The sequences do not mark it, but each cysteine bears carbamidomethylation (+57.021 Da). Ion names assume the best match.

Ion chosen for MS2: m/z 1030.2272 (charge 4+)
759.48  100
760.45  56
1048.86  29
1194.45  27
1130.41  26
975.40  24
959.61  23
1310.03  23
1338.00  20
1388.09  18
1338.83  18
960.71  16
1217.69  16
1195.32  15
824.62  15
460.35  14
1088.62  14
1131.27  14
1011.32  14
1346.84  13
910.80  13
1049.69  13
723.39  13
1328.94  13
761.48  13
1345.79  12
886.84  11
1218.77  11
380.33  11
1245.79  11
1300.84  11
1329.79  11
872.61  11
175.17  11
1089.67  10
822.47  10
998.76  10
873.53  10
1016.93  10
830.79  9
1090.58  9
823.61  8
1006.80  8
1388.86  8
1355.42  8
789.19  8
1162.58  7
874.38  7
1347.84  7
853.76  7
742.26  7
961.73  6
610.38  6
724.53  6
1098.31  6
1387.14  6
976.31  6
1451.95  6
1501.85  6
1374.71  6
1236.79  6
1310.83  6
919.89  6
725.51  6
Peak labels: y1 at 175.17; y3 at 460.35; y6 at 759.48; y6^2 at 380.33; y7 at 872.61; y8 at 959.61; y9 at 1088.62; y10 at 1217.69; y11 at 1345.79; y13 at 1501.85; b7 at 610.38; b8 at 723.39; b9 at 822.47; b16^2 at 789.19; b17^2 at 853.76; b18^2 at 910.80; b20^2 at 1048.86; b21^2 at 1130.41; b22^2 at 1194.45; b25^2 at 1338.00; b26^2 at 1387.14; b19^2 or y24-H2O^3 at 975.40; y6+i at 760.45; y8+i at 960.71; y9+i at 1089.67; y10+i at 1218.77
Possible identities: {"GAGSEAHIVLAGNRNEENEM(ox)YQTEGVQEESLPSDWVR": 0.99}
PTMs: oxidation on M20 | Chemical formula: C172H265N51O65S | Mass error: +1.9 ppm | Share of listed intensity explained: 57% | Bond coverage: 19 of 36 | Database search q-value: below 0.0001 | Protein match: Leucine rich repeat-containing protein (TGME49_283860, S8GQV9) | Taxon: Toxoplasma gondii | Observed mass: 4116.880 Da | Residues the ladder does not order: G1-H7, L10-E16, E19-M20, T23-E24, P32-D34, W35-V36

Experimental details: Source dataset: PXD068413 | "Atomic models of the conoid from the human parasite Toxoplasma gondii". The sample analysed here came from Toxoplasma gondii. The peptides result from digestion with trypsin. MS instrument: Orbitrap Eclipse. Fragments were measured at unit resolution, so match them within 0.5 m/z.